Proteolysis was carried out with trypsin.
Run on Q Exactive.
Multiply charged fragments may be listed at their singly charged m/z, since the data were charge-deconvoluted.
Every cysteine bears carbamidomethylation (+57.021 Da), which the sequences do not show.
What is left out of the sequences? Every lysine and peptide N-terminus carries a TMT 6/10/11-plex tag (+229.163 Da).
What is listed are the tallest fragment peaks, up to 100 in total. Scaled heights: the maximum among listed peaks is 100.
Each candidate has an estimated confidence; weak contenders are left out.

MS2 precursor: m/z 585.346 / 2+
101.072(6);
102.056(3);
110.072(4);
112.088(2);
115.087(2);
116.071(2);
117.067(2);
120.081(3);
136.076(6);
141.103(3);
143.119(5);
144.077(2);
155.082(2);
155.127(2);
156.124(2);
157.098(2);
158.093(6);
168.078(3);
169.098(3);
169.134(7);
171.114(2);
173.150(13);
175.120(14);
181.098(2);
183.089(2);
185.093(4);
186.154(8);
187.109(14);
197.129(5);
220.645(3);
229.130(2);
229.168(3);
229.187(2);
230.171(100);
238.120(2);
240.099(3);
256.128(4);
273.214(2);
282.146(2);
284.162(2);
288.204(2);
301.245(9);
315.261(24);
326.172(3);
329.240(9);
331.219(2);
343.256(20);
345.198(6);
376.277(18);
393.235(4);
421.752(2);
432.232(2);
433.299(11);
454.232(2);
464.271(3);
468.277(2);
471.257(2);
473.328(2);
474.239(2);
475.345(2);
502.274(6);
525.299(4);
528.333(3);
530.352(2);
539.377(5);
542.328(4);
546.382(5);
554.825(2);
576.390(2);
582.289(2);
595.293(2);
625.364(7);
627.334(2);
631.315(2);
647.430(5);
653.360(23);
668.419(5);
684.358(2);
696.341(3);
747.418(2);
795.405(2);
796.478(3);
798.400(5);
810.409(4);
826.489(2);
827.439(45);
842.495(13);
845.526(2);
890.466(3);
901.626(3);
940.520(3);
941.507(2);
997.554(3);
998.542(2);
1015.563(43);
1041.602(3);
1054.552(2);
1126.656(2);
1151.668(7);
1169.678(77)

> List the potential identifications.
IPVEQQAR [0.95]

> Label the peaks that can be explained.
101.072: imm. Q, 102.056: imm. E, 112.088: imm. R-NH3, 158.093: y1-NH3, 175.120: y1, 229.130: y2-NH3, 230.171: cleaved tag, 315.261: a1, 343.256: b1, 502.274: y4, 539.377: b3, 631.315: y5, 668.419: b4, 796.478: b5, 810.409: y7-NH3, 827.439: y7, 1169.678: precursor